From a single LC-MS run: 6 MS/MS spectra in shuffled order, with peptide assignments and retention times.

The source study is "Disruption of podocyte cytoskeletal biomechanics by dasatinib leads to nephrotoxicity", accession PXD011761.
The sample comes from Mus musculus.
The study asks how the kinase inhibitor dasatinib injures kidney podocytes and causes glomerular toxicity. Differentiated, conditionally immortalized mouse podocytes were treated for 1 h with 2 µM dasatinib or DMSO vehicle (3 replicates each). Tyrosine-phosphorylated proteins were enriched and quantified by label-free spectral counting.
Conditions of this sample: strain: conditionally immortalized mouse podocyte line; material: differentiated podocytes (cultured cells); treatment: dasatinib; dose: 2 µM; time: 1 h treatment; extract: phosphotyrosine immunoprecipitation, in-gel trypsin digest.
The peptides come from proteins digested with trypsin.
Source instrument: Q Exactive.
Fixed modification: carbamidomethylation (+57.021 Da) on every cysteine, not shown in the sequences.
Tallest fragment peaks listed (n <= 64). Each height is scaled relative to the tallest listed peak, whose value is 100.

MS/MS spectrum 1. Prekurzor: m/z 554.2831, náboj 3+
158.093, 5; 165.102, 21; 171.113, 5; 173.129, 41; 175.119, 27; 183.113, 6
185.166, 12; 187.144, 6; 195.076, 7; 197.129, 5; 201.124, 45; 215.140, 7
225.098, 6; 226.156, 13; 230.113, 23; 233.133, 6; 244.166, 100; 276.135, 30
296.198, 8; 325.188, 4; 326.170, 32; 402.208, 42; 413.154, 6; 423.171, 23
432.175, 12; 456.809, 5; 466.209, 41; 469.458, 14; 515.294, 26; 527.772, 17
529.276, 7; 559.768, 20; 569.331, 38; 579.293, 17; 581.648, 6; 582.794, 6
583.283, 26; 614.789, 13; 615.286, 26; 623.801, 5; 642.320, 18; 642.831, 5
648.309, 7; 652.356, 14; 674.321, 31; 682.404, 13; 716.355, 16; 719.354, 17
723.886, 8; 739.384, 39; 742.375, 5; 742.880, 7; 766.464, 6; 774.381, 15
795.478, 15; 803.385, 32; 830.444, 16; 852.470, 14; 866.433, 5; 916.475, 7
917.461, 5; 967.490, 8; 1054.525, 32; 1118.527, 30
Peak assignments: y1 +R (175.119), y4 +GSM(ox) (466.209), y5 +I (579.293), y6 +H (716.355), y7 +S (803.385), y8 +I (916.475), y10 +SD (1118.527), y10^2+ (559.768), y11^2+ +Q (623.801), y12^2+ +T (674.321), y14^2+ +SL (774.381), b2 +LS (201.124), y1-NH3 (158.093), y4-CH4SO (402.208), y5-CH4SO (515.294), y6-CH4SO (652.356), y7-CH4SO (739.384), y8-CH4SO (852.470), y10-CH4SO (1054.525), y10-CH4SO^2+ (527.772), y11-H2O^2+ (614.789), y11-NH3^2+ (615.286), y12-CH4SO^2+ (642.320), b2-H2O (183.113), b3-H2O (296.198), a2 (173.129), internal-TQSD (432.175)
Assignment: LSLTQSDISHIGSM(ox)R (prob. 99%)
Retention time: 66.9 min

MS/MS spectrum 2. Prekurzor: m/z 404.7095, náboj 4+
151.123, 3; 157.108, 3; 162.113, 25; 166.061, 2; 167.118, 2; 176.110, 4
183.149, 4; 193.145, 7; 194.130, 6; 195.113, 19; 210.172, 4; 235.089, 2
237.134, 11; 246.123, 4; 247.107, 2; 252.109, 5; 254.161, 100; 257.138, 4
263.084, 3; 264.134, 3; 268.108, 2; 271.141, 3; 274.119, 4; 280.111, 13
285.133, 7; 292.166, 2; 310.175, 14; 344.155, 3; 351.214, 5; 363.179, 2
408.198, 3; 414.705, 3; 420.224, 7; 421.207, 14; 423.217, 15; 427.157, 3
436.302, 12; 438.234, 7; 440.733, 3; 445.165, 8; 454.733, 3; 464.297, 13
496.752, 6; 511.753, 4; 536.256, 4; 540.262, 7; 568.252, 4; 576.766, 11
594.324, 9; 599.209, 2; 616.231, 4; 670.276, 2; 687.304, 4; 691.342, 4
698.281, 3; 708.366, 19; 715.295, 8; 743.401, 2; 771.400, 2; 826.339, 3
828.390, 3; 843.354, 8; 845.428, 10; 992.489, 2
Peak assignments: y2 +YK (310.175), y3 +Q (438.234), y5 +GV (594.324), y6 +N (708.366), y7 +H (845.428), y7^2+ (423.217), y8 +F (992.489), y8^2+ (496.752), y9^2+ +C (576.766), b2 +RP (254.161), b3 +P (351.214), b3^2+ (176.110), b4 +L (464.297), b6 +CF (771.400), b7^2+ +H (454.733), b8^2+ +N (511.753), b9^2+ +G (540.262), y2-H2O (292.166), y3-H2O (420.224), y3-NH3 (421.207), y6-NH3 (691.342), y7-NH3^2+ (414.705), y9-NH3^2+ (568.252), b2-NH3 (237.134), a4 (436.302), a6 (743.401), internal-PP-CO (167.118), internal-PP (195.113), internal-HN (252.109), internal-FH-CO (257.138), internal-NGV (271.141), internal-LC (274.119), internal-FH (285.133), internal-HNGV (408.198), internal-CFH (445.165)
Assignment: RPPLCFHNGVQYK (prob. 99%)
Retention time: 50.3 min

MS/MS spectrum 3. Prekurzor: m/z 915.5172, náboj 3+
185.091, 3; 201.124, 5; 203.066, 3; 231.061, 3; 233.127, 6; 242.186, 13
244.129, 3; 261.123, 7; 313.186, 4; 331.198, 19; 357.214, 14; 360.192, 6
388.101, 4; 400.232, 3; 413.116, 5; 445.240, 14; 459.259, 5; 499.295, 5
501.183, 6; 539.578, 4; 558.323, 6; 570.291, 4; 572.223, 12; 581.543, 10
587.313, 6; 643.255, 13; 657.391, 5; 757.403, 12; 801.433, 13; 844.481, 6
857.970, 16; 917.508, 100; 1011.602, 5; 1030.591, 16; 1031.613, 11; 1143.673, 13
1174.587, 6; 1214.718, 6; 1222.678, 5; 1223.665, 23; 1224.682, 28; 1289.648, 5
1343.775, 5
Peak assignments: y3 +PSK (331.198), y4 +N (445.240), y5 +L (558.323), y6 +V (657.391), y8 +PY (917.508), y8^2+ (459.259), y9 +I (1030.591), y10 +L (1143.673), y11 +A (1214.718), b2 +LK (242.186), b3 +D (357.214), b7 (757.403), b14^2+ (801.433), b15^2+ +L (857.970), y3-H2O (313.186), internal-PS (185.091), internal-PY-CO (233.127), internal-KD (244.129), internal-PY (261.123), internal-PYV (360.192)
Assignment: LKDIASEFKEQLQALIPYVLNPSK (prob. 90%)
Retention time: 190.8 min

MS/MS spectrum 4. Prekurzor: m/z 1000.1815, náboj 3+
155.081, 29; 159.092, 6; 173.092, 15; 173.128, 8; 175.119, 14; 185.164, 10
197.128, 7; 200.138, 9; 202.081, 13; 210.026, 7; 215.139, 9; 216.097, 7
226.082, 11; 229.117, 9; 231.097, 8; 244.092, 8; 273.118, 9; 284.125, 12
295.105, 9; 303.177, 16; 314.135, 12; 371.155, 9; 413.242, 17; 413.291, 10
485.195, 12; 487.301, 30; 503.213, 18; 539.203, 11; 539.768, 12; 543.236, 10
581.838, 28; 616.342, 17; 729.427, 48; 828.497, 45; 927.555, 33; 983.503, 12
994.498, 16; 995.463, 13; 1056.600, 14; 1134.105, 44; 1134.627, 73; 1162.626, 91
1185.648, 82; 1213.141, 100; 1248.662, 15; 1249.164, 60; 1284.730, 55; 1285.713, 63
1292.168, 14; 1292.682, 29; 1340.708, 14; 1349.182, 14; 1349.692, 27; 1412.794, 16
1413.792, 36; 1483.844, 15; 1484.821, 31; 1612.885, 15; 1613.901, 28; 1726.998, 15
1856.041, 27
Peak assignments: y1 +R (175.119), y3 +GA (303.177), y5 +AI (487.301), y6 +E (616.342), y7 +L (729.427), y8 +V (828.497), y9 +V (927.555), y10 +E (1056.600), y11 +E (1185.648), y12 +V (1284.730), y13 +K (1412.794), y14 +A (1483.844), y15 +E (1612.885), y21^2+ (1134.105), y22^2+ +G (1162.626), y23^2+ +T (1213.141), y24^2+ +A (1248.662), y25^2+ +S (1292.168), y26^2+ +N (1349.182), b2 +AT (173.092), b5 +ENS (503.213), y26-NH3^2+ (1340.708), b2-H2O (155.081), b3-H2O (284.125), b5-H2O (485.195), parent-NH3^3+ (994.498), internal-AK (200.138), internal-NS (202.081), internal-EN-CO (216.097), internal-EN-H2O (226.082), internal-VE (229.117), internal-TE (231.097), internal-EN (244.092), internal-NSA (273.118), internal-PTD (314.135), internal-GPTD (371.155), internal-VLEA (413.242), y26^2+ isotope (1349.692), y15 isotope (1613.901)
Assignment: ATENSATGPTDVELEAKVEEVVLEAIGAR (prob. 99%)
Retention time: 196.0 min

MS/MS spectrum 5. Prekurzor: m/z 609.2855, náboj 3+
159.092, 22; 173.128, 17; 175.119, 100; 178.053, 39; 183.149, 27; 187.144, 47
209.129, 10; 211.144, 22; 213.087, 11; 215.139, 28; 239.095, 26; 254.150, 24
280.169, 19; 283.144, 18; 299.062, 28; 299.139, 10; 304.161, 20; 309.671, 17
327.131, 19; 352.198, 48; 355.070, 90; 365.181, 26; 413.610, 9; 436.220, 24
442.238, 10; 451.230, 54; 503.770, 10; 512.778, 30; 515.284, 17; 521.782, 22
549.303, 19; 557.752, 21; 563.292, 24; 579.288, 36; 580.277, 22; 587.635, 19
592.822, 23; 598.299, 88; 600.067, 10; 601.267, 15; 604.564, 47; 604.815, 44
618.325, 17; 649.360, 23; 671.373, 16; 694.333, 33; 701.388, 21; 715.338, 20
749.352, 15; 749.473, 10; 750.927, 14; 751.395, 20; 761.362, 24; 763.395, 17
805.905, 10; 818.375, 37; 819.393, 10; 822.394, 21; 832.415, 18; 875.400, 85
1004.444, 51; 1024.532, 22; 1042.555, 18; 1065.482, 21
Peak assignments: y1 +R (175.119), y2 +E (304.161), y3 +F (451.230), y4 +F (598.299), y5 +Y (761.362), y6 +G (818.375), y7 +G (875.400), y8 +E (1004.444), b2 +TL (215.139), b3 +H (352.198), b6 +PGG (563.292), b7 +M (694.333), b8 +Q (822.394), b11 +EGG (1065.482), y9-H2O^2+ (557.752), a2 (187.144)
Assignment: TLHPGGMQEGGYFFER (prob. 90%)
Retention time: 115.0 min

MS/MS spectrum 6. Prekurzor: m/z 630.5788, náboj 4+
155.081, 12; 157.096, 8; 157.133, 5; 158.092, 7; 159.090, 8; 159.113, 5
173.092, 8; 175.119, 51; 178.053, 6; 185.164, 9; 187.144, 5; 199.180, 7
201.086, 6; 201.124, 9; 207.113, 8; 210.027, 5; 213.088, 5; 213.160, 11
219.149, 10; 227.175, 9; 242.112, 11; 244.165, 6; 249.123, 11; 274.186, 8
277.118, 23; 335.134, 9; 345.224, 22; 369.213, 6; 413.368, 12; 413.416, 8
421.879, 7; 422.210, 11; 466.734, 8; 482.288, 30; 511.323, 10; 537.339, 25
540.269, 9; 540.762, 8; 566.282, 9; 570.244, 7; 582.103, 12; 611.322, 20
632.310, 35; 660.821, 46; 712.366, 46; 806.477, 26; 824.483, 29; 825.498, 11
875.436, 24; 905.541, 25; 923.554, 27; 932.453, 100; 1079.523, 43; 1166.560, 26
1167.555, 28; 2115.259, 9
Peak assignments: y1 +R (175.119), y2 +V (274.186), y3 +A (345.224), y4 +H (482.288), y5 +E (611.322), y6 +T (712.366), y7 +Y (875.436), y8 +G (932.453), y8^2+ (466.734), y9 +F (1079.523), y9^2+ (540.269), y10 +S (1166.560), y11^2+ +P (632.310), y11^3+ (421.879), y12^2+ +G (660.821), b2 +EA (201.086), b8 (824.483), b9 +V (923.554), y1-NH3 (158.092), b5-H2O (537.339), b8-H2O (806.477), b9-H2O (905.541), a2 (173.092), internal-GP (155.081), internal-GPS (242.112), internal-FE-CO (249.123), internal-FE (277.118), internal-PTAV (369.213), y10 isotope (1167.555)
Assignment: EALKLPTAVFEGPSFGYTEHAVR (prob. 99%)
Retention time: 163.1 min